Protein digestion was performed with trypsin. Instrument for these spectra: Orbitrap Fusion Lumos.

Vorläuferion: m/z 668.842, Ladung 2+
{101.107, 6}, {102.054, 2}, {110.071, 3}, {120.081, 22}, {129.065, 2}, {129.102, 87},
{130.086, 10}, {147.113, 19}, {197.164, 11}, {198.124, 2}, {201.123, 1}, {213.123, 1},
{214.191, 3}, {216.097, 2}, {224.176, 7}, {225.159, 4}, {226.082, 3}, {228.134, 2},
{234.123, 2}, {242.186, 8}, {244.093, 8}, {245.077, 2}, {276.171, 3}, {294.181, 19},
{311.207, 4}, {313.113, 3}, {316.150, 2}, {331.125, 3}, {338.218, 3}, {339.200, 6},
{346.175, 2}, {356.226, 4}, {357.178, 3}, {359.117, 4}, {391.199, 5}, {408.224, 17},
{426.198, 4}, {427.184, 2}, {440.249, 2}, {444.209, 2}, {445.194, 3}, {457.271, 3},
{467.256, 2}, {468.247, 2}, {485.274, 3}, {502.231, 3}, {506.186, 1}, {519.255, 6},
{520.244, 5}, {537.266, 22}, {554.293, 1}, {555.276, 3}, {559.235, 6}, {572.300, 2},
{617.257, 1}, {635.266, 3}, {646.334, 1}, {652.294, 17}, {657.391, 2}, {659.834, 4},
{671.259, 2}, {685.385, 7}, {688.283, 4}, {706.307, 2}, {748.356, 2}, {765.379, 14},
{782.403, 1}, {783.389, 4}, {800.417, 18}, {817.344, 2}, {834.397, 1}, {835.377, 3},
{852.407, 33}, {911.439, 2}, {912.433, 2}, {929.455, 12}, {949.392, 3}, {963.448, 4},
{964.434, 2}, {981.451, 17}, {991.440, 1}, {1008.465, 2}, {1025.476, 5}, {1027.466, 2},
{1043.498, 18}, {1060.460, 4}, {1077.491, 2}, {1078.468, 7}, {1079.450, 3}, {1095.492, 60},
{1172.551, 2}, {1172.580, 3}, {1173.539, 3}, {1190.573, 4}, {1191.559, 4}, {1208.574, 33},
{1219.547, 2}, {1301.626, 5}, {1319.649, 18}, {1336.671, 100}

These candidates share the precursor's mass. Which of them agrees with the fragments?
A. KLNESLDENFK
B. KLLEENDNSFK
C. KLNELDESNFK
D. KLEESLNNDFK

A fits best. How many b and y ions does each candidate match? 19 for A, 8 for B, 13 for C and 7 for D.

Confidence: 99%
Ions assigned:
mz,ion
101.107,a1
102.054,immonium E
120.081,immonium F
129.102,y1-H2O
130.086,y1-NH3
147.113,y1
201.123,int. SL
214.191,a2
216.097,int. NE-CO
224.176,b2-H2O
225.159,b2-NH3
226.082,int. NE-H2O
228.134,int. LN
242.186,b2
244.093,int. NE
245.077,int. DE
276.171,y2-H2O
294.181,y2
313.113,int. NES-H2O
316.150,int. SLD
331.125,int. NES
338.218,b3-H2O
339.200,b3-NH3
356.226,b3
357.178,int. LNE
359.117,int. DEN
391.199,y3-NH3
408.224,y3
444.209,int. LNES
445.194,int. ESLD
467.256,b4-H2O
468.247,b4-NH3
485.274,b4
506.186,int. DENF
519.255,y4-H2O
520.244,y4-NH3
537.266,y4
554.293,b5-H2O
555.276,b5-NH3
572.300,b5
635.266,y5-NH3
652.294,y5
657.391,a6
659.834,precursor-H2O^2+
685.385,b6
748.356,y6-NH3
765.379,y6
782.403,b7-H2O
783.389,b7-NH3
800.417,b7
834.397,y7-H2O
835.377,y7-NH3
852.407,y7
911.439,b8-H2O
912.433,b8-NH3
929.455,b8
963.448,y8-H2O
981.451,y8
1043.498,b9
1077.491,y9-H2O
1078.468,y9-NH3
1095.492,y9
1172.551,b10-H2O
1173.539,b10-NH3
1190.573,b10
1191.559,y10-NH3
1208.574,y10
1336.671,precursor